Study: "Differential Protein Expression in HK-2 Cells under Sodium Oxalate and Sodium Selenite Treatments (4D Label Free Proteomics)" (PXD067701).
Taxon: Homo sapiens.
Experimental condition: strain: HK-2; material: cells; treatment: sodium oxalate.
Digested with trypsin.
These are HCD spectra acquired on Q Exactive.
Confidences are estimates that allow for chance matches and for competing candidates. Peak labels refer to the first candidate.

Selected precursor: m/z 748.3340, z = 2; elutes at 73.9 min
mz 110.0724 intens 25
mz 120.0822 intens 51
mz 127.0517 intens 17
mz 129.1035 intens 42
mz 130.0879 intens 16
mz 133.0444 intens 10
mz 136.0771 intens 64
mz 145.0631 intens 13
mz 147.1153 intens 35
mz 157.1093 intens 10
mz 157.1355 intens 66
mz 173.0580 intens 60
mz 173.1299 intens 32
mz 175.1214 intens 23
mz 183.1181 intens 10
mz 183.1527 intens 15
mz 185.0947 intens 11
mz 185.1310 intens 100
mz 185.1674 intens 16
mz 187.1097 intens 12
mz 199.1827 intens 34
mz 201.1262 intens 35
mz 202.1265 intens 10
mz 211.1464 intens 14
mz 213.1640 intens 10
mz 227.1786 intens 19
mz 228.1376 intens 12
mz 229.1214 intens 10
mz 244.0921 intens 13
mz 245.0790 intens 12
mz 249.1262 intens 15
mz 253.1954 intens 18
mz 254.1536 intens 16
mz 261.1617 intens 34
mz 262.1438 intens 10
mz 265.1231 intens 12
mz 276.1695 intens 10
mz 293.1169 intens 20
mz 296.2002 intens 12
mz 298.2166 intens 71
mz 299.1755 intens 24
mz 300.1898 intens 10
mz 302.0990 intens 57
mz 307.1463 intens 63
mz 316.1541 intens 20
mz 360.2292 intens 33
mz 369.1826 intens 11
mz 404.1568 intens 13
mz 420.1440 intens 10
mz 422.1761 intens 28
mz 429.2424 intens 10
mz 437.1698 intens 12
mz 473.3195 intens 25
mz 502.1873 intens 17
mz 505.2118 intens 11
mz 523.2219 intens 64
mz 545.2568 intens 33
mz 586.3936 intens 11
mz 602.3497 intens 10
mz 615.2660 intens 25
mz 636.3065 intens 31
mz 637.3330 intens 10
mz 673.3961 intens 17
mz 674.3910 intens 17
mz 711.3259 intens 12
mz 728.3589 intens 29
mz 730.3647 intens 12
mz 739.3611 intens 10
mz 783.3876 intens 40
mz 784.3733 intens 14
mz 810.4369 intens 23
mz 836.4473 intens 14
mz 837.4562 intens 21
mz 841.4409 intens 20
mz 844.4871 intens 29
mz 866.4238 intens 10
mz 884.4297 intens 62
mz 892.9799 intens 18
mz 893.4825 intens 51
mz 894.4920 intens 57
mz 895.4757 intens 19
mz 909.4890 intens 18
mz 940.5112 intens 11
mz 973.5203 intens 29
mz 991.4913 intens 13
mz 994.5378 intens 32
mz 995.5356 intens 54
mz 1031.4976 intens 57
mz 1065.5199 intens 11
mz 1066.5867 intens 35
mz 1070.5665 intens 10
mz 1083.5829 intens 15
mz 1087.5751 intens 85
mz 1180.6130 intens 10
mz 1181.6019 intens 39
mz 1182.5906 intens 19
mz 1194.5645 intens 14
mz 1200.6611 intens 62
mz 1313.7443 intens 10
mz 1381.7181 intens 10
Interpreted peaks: 147.1153 (y1); 307.1463 (y2); 422.1761 (y3); 523.2219 (y4); 636.3065 (y5); 783.3876 (y6); 884.4297 (y7); 1031.4976 (y8); 1194.5645 (y9); 173.0580 (b2); 302.0990 (b3); 129.1035 (y1-H2O); 130.0879 (y1-NH3); 505.2118 (y4-H2O); 866.4238 (y7-H2O); 145.0631 (a2); 120.0822 (immonium F); 133.0444 (immonium C(cam)); 136.0771 (immonium Y)
Top hit: GDEYFTFITDC[+57.0215]K
Probability correct: 99%
Alternatives: n/a
Modifications: carbamidomethylation on C11
Elemental formula: C67H94N14O23S
Mass error: +13.2 ppm
Matched intensity: 29%
Bonds covered: 10 of 11
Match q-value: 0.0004
From protein: T-complex protein 1 subunit gamma (CCT3, P49368)
Observed mass: 1494.653 Da